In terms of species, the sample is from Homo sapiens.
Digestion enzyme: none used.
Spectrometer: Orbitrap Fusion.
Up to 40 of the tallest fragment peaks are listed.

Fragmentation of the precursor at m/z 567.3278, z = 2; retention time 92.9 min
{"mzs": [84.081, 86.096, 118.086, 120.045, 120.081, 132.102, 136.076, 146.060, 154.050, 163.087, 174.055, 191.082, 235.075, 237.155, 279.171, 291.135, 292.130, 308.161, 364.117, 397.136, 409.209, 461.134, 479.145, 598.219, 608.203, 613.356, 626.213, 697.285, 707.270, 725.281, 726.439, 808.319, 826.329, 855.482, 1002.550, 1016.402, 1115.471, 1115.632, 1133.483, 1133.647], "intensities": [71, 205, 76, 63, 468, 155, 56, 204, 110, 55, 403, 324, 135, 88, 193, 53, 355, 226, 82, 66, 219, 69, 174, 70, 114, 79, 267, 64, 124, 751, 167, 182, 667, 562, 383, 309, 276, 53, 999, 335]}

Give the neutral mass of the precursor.
The m/z less the proton mass (1.00728), all multiplied by 2, is 1132.641 Da.

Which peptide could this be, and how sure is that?
KLLEEIEFL
Reliability: 0.99

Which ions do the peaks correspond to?
imm K-NH3 at 84.08; imm L/I at 86.10; imm F at 120.08; y1 at 132.10; y2 at 279.17; b5 at 613.36; b6 at 726.44; b7 at 855.48; b8 at 1002.55; precursor at 1133.65